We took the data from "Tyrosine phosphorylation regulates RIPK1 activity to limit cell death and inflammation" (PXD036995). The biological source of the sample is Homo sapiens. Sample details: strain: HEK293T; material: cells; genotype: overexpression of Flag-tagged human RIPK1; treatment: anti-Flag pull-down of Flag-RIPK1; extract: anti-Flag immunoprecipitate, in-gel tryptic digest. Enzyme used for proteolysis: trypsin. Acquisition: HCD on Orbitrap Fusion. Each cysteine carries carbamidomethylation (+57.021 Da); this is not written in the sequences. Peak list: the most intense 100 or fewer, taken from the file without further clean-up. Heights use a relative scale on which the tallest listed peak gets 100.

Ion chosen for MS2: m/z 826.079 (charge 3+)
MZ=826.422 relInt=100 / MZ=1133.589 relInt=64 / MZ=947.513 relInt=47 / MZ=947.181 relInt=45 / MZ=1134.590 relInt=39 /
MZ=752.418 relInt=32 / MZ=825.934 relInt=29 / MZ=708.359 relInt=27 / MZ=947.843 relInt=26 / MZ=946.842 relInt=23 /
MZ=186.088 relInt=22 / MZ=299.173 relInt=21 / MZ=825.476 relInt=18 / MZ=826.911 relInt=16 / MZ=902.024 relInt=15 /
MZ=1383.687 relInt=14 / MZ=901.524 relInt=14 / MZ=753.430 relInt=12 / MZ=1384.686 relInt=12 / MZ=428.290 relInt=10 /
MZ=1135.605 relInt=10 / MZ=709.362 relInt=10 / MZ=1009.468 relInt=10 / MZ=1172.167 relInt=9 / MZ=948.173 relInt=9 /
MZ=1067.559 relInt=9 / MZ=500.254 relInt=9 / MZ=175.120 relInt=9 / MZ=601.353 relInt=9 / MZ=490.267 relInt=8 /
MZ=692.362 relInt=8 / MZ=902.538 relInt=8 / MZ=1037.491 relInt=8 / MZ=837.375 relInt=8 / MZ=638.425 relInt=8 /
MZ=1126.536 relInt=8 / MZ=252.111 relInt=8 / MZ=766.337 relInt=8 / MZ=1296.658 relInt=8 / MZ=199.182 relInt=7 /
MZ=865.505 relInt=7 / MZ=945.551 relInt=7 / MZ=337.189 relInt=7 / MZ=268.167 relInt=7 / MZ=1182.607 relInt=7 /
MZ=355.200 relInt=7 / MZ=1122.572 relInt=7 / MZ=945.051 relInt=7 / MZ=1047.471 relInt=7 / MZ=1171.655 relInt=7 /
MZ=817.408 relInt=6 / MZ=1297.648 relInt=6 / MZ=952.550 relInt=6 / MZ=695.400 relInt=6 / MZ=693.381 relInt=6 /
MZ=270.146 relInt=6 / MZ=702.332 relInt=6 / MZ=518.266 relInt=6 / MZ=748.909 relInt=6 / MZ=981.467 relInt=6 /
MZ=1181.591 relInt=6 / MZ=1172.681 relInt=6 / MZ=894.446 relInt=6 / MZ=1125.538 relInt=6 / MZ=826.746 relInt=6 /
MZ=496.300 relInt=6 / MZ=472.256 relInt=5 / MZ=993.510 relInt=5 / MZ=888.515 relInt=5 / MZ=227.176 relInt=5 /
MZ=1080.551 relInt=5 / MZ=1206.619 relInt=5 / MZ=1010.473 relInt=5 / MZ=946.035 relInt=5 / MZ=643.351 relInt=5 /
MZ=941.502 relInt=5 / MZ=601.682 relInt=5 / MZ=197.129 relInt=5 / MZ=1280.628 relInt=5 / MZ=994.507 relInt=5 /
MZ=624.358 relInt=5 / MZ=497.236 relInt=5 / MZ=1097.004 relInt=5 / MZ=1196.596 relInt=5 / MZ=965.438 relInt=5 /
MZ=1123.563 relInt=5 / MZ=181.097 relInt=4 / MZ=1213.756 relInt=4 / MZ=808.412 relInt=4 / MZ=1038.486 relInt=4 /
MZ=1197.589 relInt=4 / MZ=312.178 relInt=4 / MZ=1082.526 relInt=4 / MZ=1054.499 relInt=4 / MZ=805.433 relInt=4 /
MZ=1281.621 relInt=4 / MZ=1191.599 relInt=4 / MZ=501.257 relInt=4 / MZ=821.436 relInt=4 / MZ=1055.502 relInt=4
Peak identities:
- 175.120: y1+ +R
- 312.178: y2+ +H
- 496.300: y4+ +AL
- 624.358: y5+ +Q
- 695.400: y6+ +A
- 752.418: y7+ +G
- 865.505: y8+ +L
- 952.550: y9+ +S
- 1067.559: y10+ +D
- 1196.596: y11+ +E
- 1125.538: y21++
- 227.176: b2+ +LL
- 1009.468: b9+
- 1122.572: b10+ +L
- 1280.628: b12+ +SA
- 1191.599: b11-H2O+
- 199.182: a2+
- 1010.473: b9+ M+1
- 1197.589: y11+ M+1
- 1281.621: b12+ M+1
Suggested sequence: LLLDEHGACLSAEDSLGAQALHR (probable)
Modifications: only the fixed ones
Formula: C104H170N32O36S
Monoisotopic mass: 2475.2176 Da
Explained intensity: 14%
Backbone bonds with an ion: 13 of 22
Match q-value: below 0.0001
Neutral mass: 2475.215 Da